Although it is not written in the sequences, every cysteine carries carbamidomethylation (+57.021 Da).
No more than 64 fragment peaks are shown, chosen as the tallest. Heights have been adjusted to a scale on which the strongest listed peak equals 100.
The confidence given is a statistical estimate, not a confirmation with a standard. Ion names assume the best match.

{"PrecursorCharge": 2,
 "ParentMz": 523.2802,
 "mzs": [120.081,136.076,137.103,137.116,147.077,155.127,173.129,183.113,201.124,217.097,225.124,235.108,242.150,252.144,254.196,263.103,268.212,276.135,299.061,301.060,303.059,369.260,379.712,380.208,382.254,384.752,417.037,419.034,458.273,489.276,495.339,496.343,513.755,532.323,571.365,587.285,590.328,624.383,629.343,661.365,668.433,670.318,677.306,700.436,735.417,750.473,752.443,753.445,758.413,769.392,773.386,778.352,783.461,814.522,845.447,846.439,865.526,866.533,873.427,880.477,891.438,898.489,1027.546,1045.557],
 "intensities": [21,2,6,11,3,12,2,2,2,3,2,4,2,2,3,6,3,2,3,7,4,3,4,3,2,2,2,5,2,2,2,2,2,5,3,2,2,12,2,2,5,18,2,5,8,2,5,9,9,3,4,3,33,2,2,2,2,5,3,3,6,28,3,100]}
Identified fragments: 120.08 is Imm-F; 136.08 is Imm-Y; 137.12 is y1-H2O; 155.13 is y1; 235.11 is a2; 263.10 is b2; 268.21 is y2; 369.26 is y3; 532.32 is y4; 668.43 is y5; 677.31 is b5; 778.35 is b6; 783.46 is y6; 873.43 is b7-H2O; 880.48 is y7-H2O; 891.44 is b7; 898.49 is y7; 1045.56 is parent
Putative peptide: FDDK(+8.01)YTLK(+8.01) [very high]
Theoretical neutral mass: 1044.5463 Da
Precursor mass error: -0.4 ppm
Intensity explained: 59%
Backbone bonds with an ion: 7 of 7
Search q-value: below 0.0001
Species: Homo sapiens
Observed mass: 1044.546 Da

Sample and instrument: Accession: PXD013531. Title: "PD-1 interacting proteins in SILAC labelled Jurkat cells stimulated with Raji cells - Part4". Species of origin: Homo sapiens. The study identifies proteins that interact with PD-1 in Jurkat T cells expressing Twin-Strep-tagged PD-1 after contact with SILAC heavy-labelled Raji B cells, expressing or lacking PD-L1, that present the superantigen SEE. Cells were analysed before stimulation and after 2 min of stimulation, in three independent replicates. The sample: strain: Jurkat T cells with heavy-labelled Raji B cells; material: PD-1-OST affinity-purified complexes from cell lysate; extract: Strep-Tactin affinity purification. Digestion of the proteins employed trypsin. The mass spectrometer was Orbitrap Fusion Lumos. Where isotope peaks gave a fragment's charge, it was converted to its singly charged m/z.